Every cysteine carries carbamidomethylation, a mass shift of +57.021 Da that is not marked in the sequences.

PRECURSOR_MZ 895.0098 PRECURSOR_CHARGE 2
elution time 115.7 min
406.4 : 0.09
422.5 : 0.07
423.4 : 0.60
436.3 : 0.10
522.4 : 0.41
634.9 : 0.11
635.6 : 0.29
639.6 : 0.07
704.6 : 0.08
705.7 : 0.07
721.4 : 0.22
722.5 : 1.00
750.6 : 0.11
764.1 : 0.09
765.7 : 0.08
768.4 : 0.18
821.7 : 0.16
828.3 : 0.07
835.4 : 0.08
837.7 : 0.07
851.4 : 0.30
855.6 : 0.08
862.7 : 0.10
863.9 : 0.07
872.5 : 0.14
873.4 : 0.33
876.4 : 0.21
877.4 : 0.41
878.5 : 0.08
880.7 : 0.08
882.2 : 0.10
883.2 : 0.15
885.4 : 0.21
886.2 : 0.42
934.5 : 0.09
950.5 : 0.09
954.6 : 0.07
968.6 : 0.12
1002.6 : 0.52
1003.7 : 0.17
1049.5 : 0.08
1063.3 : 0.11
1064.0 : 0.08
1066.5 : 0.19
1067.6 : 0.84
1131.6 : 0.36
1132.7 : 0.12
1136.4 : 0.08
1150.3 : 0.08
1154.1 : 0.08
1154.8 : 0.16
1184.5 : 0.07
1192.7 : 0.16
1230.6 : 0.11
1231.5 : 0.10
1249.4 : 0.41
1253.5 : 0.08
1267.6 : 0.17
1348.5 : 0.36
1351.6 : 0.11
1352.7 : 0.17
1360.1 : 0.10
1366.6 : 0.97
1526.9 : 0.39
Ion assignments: 423.4 = y3+ | 522.4 = y4+ | 635.6 = y5+ | 722.5 = y6+ | 821.7 = y7+ | 934.5 = y8+ | 1192.7 = y10+ | 855.6 = b7+ | 968.6 = b8+ | 1067.6 = b9+ | 1154.8 = b10+ | 1267.6 = b11+ | 704.6 = y6-H2O+ | 837.7 = b7-H2O+ | 950.5 = b8-H2O+ | 1049.5 = b9-H2O+ | 886.2 = precursor-H2O++
Leading candidate: EQLLLEELVSLVNQR[Label:13C(6)]
Confidence: almost certain, 99%
PTMs: a heavy SILAC label on R15; Elemental formula: C72[13C]6H135N21O26; Calculated monoisotopic mass: 1788.0088 Da; Matched intensity: 37%; Bond coverage: 7 of 14; Order taken from the database: E1-L5, N13-R15

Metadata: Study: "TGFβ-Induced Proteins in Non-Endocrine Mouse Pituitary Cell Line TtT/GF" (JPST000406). The material is from Mus musculus. Sample details: strain: TtT/GF; material: cultured cells; silac mix: vehicle (light) and TGFβ (heavy); fraction: fraction 2. enzyme=trypsin. The mass spectrometer was LTQ Orbitrap. MS2 resolution: low (0.5 m/z tolerance).